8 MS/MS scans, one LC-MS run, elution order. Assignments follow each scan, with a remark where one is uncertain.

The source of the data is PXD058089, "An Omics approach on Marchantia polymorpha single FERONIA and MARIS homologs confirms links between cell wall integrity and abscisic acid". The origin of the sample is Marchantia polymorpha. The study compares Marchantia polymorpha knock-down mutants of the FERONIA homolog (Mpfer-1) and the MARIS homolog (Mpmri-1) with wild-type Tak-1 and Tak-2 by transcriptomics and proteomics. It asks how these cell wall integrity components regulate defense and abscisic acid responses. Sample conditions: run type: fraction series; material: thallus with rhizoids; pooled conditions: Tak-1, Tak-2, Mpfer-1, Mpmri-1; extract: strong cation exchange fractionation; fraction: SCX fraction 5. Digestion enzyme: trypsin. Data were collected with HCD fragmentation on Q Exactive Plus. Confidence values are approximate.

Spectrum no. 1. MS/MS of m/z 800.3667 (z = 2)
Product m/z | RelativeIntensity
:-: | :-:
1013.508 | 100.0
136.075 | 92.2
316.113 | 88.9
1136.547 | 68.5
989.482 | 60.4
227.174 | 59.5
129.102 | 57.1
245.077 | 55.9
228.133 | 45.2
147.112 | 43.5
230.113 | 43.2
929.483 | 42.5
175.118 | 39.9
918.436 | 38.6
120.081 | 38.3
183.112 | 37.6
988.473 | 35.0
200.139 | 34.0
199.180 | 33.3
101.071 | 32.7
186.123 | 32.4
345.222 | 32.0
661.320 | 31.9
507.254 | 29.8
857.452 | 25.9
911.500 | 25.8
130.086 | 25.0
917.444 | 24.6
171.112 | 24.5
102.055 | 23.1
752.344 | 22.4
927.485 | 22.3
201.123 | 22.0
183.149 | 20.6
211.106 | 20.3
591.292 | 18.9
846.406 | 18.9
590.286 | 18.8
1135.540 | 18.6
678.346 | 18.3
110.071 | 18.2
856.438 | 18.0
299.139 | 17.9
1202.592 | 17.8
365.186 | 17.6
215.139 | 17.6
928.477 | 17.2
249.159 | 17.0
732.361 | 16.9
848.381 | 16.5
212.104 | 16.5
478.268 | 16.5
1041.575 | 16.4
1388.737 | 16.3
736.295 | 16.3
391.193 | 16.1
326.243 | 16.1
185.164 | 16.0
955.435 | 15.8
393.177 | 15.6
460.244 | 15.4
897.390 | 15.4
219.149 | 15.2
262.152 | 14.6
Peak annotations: 175.118 -> y1 +R | 262.152 -> y2 +S | 391.193 -> y3 +E | 590.286 -> y5 +AQ | 661.320 -> y6 +A | 732.361 -> y7 +A | 846.406 -> y8 +N | 917.444 -> y9 +A | 988.473 -> y10 +A | 1135.540 -> y11 +F | 245.077 -> b2 +DE | 316.113 -> b3 +A | 101.071 -> imm(Q) | 102.055 -> imm(E) | 120.081 -> imm(F) | 591.292 -> y5 M+1 | 989.482 -> y10 M+1 | 1136.547 -> y11 M+1
Rank 1: DEAFFAANAAAQESR as its M+2 isotope (0.99)

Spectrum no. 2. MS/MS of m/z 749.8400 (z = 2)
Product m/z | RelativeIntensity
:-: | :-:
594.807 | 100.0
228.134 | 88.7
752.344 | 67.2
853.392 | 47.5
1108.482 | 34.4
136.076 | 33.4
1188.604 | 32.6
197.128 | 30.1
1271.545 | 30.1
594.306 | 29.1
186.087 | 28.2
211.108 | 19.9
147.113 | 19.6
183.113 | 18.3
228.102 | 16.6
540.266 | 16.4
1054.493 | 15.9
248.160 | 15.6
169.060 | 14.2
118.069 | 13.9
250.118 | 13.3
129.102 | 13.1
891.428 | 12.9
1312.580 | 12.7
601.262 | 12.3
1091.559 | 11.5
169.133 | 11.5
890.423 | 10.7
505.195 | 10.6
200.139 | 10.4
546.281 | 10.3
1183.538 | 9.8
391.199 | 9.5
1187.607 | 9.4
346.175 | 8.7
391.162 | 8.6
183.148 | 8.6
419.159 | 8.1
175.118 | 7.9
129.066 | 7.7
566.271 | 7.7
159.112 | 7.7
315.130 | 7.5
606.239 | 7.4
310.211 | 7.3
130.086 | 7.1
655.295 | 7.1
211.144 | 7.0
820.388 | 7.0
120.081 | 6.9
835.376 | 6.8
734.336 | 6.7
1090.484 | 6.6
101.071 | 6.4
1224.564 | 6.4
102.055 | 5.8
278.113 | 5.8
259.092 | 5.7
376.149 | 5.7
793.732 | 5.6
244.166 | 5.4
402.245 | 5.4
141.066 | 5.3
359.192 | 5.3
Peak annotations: 147.113 -> y1 +K | 890.423 -> y7 | 186.087 -> b2 +GQ | 315.130 -> b3 +E | 129.102 -> y1-H2O | 130.086 -> y1-NH3 | 169.060 -> b2-NH3 | 101.071 -> imm(Q) | 102.055 -> imm(E) | 136.076 -> imm(Y) | 891.428 -> y7 M+1
Rank 1: GQEEYAEDWLEK as its M+2 isotope (0.50)

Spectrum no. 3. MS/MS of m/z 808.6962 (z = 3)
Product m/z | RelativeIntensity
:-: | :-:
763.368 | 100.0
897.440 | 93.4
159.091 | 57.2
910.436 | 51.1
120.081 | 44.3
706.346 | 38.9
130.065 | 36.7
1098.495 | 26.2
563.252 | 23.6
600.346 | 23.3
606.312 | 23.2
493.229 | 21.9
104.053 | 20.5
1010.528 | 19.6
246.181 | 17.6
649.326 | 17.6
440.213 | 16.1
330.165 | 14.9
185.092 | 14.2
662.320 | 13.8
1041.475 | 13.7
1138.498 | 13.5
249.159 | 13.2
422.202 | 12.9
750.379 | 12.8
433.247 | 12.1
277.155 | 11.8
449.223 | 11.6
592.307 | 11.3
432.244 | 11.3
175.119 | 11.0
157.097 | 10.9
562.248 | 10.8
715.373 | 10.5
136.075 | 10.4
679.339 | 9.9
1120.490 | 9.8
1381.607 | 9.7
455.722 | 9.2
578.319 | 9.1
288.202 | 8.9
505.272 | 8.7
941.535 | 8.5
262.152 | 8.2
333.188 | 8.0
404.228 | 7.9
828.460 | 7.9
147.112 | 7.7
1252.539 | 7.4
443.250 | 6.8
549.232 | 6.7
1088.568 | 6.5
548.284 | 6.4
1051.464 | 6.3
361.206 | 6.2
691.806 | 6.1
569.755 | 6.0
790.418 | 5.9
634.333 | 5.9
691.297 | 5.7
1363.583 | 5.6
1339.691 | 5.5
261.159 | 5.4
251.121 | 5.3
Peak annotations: 175.119 -> y1 +R | 262.152 -> y2 +S | 333.188 -> y3 +A | 404.228 -> y4 +A | 505.272 -> y5 +T | 592.307 -> y6 +S | 649.326 -> y7 +G | 706.346 -> y8 +G | 763.368 -> y9 +G | 910.436 -> y10 +F | 455.722 -> y10++ | 1041.475 -> y11 +M | 1098.495 -> y12 +G | 185.092 -> b2 +SP | 440.213 -> b5 +PSA | 679.339 -> b8 +PAA | 750.379 -> b9 +A | 1051.464 -> b12 +ADD | 1138.498 -> b13 +S | 1381.607 -> b15 +WG | 422.202 -> b5-H2O | 1120.490 -> b13-H2O | 1363.583 -> b15-H2O | 157.097 -> a2 | 104.053 -> imm(M) | 120.081 -> imm(F) | 159.091 -> imm(W)
Rank 1: SPPSAPAAAADDSWGMFGGGSTAASR as its M+2 isotope (0.99)

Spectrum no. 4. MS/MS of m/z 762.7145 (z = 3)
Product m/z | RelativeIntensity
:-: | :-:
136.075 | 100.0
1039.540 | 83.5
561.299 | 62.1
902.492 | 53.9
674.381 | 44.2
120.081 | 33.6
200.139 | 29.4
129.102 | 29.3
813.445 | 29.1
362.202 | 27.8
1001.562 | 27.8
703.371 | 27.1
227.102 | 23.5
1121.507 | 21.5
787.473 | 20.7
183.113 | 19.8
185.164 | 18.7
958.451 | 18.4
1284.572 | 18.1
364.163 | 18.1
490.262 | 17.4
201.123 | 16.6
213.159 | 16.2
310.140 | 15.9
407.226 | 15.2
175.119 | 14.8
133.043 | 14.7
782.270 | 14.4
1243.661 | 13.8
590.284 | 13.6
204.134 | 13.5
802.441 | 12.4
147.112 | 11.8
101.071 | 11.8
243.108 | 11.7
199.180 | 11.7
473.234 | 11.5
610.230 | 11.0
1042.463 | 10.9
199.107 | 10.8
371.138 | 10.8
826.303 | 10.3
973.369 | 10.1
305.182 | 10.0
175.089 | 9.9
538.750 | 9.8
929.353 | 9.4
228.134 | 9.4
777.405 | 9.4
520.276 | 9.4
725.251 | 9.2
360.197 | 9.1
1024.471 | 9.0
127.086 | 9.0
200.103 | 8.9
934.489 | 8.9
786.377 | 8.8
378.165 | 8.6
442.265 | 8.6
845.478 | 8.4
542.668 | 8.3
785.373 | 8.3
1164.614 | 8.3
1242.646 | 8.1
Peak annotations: 147.112 -> y1 +K | 204.134 -> y2 +G | 305.182 -> y3 +T | 362.202 -> y4 +G | 490.262 -> y5 +Q | 561.299 -> y6 +A | 674.381 -> y7 +L | 787.473 -> y8 +L | 902.492 -> y9 +D | 1001.562 -> y10 +V | 1164.614 -> y11 +Y | 200.139 -> b2 +AK | 442.265 -> b4 +EL | 958.451 -> b9 | 1121.507 -> b10 +Y | 1284.572 -> b11 +Y | 129.102 -> y1-H2O | 473.234 -> y5-NH3 | 183.113 -> b2-NH3 | 200.103 -> internal AQ | 378.165 -> internal YVD | 101.071 -> imm(Q) | 136.075 -> imm(Y)
Rank 1: AKELDANTDYYVDLLAQGTGK as its M+1 isotope (0.99)

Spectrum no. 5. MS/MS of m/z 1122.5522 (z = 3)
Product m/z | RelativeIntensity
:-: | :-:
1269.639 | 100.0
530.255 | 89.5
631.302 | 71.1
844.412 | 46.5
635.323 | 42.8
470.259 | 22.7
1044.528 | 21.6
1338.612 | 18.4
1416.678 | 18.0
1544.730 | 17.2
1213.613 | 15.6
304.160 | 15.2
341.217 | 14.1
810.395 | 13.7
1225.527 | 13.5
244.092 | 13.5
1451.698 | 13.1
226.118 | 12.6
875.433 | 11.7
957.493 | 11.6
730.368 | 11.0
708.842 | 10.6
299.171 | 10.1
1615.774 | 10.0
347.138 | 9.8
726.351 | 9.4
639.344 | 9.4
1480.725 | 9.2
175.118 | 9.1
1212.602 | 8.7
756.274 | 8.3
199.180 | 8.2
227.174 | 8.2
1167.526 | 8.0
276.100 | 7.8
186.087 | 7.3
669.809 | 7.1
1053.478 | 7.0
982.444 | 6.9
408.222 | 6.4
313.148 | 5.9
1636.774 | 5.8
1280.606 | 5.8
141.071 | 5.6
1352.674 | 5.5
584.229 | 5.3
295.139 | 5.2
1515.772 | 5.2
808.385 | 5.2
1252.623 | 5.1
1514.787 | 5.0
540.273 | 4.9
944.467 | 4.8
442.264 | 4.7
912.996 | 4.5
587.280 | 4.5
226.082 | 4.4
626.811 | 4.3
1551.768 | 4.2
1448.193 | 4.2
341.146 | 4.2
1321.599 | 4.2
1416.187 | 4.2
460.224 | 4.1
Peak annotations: 175.118 -> y1 +R | 304.160 -> y2 +E | 530.255 -> y4 +PE | 631.302 -> y5 +T | 730.368 -> y6 +V | 844.412 -> y7 +N | 957.493 -> y8 +I | 1044.528 -> y9 +S | 1269.639 -> y11 +PQ | 635.323 -> y11++ | 1416.678 -> y12 +M[Oxidation] | 708.842 -> y12++ | 1544.730 -> y14 +GA | 1615.774 -> y15 +A | 808.385 -> y15++ | 1448.193 -> y29++ | 227.174 -> b2 +LI | 341.217 -> b3 +N | 470.259 -> b4 +E | 810.395 -> b8 | 1053.478 -> b11 +GGE | 1225.527 -> b13 +GD | 1338.612 -> b14 +L | 1451.698 -> b15 +L | 1636.774 -> b17 +GQ | 1252.623 -> y11-NH3 | 626.811 -> y11-NH3++ | 1352.674 -> y12-CH4SO | 1480.725 -> y14-CH4SO | 1551.768 -> y15-CH4SO | 1416.187 -> y29-CH4SO++ | 199.180 -> a2 | 442.264 -> a4 | 186.087 -> internal GQ | 226.082 -> internal NE-H2O | 226.118 -> internal PQ | 244.092 -> internal NE | 276.100 -> internal GAM[Oxidation] | 295.139 -> internal PQS-H2O | 299.171 -> internal LGQ | 313.148 -> internal PQS | 341.146 -> internal NEP | 347.138 -> internal AGAM[Oxidation] | 540.273 -> internal PQSIN | 639.344 -> internal PQSINV
Rank 1: LINEPGGEGGEGDLLGQLAGAM[Oxidation]PQSINVTPEER as its M+1 isotope (0.99)

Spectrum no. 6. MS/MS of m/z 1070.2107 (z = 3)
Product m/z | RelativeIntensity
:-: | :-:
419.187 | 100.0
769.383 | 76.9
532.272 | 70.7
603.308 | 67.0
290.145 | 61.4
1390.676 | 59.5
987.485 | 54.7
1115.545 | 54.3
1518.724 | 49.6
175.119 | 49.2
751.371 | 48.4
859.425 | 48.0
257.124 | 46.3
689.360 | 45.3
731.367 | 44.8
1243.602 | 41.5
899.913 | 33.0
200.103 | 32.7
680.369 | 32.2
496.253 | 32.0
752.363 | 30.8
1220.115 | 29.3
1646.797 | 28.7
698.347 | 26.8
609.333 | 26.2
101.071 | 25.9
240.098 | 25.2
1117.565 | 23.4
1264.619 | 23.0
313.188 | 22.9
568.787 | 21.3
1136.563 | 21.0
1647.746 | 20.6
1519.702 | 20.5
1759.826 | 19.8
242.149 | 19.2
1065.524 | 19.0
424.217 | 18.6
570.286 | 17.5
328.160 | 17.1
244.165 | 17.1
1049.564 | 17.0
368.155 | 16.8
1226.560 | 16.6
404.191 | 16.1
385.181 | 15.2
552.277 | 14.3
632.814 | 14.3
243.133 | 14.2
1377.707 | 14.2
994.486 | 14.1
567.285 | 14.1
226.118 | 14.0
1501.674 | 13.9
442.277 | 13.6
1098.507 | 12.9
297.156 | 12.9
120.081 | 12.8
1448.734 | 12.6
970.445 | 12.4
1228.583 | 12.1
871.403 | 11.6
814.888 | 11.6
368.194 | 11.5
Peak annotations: 175.119 -> y1 +R | 290.145 -> y2 +D | 419.187 -> y3 +E | 532.272 -> y4 +L | 603.308 -> y5 +A | 731.367 -> y6 +Q | 859.425 -> y7 +Q | 987.485 -> y8 +Q | 1115.545 -> y9 +Q | 1243.602 -> y10 +Q | 1390.676 -> y11 +F | 1518.724 -> y12 +Q | 1646.797 -> y13 +Q | 1220.115 -> y21++ | 243.133 -> b2 +EL | 570.286 -> b5 +AQQ | 698.347 -> b6 +Q | 769.383 -> b7 +A | 994.486 -> b9 +PQ | 1065.524 -> b10 +A | 1136.563 -> b11 +A | 1264.619 -> b12 +Q | 1377.707 -> b13 +L | 1448.734 -> b14 +A | 970.445 -> y8-NH3 | 1098.507 -> y9-NH3 | 1226.560 -> y10-NH3 | 814.888 -> y13-H2O++ | 424.217 -> b4-H2O | 552.277 -> b5-H2O | 751.371 -> b7-H2O | 752.363 -> b7-NH3 | 200.103 -> internal AQ | 226.118 -> internal PQ | 242.149 -> internal QL | 257.124 -> internal QQ | 297.156 -> internal QAP | 313.188 -> internal LAQ | 328.160 -> internal AQQ | 368.194 -> internal APQA | 385.181 -> internal QQQ | 404.191 -> internal QQF | 496.253 -> internal PQAAQ | 609.333 -> internal PQAAQL | 101.071 -> imm(Q) | 120.081 -> imm(F)
Rank 1: ELAQQQAPQAAQLALQQFQQQQQALEDR as its M+1 isotope (0.99)

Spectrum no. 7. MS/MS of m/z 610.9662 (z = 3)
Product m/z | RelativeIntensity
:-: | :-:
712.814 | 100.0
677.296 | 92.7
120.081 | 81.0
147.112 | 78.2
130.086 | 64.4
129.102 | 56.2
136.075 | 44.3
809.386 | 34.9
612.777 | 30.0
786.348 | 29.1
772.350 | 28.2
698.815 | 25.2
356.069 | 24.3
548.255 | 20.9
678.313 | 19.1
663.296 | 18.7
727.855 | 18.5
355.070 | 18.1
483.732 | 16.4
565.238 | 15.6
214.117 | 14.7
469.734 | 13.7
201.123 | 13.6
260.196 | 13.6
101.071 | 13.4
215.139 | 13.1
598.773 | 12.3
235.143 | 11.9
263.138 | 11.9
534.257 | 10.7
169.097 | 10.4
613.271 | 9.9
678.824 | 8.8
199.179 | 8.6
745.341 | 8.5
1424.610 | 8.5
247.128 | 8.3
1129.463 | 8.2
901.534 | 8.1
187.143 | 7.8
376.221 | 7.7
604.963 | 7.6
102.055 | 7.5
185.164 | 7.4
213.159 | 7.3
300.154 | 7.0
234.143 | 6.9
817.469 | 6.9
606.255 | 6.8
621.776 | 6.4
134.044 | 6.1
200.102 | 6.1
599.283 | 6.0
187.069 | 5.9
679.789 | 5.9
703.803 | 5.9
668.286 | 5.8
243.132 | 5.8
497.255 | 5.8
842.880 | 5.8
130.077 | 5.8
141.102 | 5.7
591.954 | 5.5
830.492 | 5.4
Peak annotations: 147.112 -> y1 +K | 260.196 -> y2 +L | 1129.463 -> y9 | 565.238 -> y9++ | 621.776 -> y10++ +L | 678.313 -> y11++ +I | 727.855 -> y12++ +V | 809.386 -> y13++ +Y | 591.954 -> y15+++ +GV | 214.117 -> b3 +GGV | 1424.610 -> b13 | 129.102 -> y1-H2O | 130.086 -> y1-NH3 | 612.777 -> y10-H2O++ | 613.271 -> y10-NH3++ | 604.963 -> precursor-H2O+++ | 376.221 -> internal YVI | 102.055 -> imm(E) | 120.081 -> imm(F) | 136.075 -> imm(Y)
Rank 1: GGVYVILPEEEEAFLK and a calcium ion in place of two protons (+37.947 Da), position not fixed by the fragments (0.90)

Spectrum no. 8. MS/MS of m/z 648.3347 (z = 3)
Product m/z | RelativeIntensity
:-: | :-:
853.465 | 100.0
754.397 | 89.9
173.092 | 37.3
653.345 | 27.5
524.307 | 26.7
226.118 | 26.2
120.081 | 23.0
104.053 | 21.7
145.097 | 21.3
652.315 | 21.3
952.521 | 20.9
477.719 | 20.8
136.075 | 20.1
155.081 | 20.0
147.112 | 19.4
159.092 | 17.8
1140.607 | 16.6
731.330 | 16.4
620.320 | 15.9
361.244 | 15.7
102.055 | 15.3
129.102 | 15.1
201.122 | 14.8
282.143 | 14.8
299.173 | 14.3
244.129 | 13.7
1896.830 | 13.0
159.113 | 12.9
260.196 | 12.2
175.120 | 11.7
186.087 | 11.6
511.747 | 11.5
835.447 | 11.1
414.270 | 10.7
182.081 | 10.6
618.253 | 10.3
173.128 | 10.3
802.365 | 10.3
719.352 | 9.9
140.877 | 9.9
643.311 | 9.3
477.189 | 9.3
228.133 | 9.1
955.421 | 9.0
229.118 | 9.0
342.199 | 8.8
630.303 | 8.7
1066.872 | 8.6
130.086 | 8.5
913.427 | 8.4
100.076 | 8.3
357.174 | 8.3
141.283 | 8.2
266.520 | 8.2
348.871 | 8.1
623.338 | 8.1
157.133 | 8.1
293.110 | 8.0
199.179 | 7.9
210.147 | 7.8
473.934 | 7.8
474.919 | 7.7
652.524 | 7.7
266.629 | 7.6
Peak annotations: 147.112 -> y1 +K | 260.196 -> y2 +L | 361.244 -> y3 +T | 524.307 -> y4 +Y | 653.345 -> y5 +E | 754.397 -> y6 +T | 853.465 -> y7 +V | 952.521 -> y8 +V | 1140.607 -> y10 +TS | 173.092 -> b2 +AT | 244.129 -> b3 +A | 618.253 -> b6 +MQD | 731.330 -> b7 +L | 802.365 -> b8 +A | 129.102 -> y1-H2O | 130.086 -> y1-NH3 | 835.447 -> y7-H2O | 155.081 -> b2-H2O | 226.118 -> b3-H2O | 145.097 -> a2 | 173.128 -> internal VT-CO | 201.122 -> internal VT | 229.118 -> internal DL | 293.110 -> internal EY | 357.174 -> internal QDL | 102.055 -> imm(E) | 104.053 -> imm(M) | 136.075 -> imm(Y)
Rank 1: ATAMQDLATSVVTEYTLK as its M+1 isotope (0.99)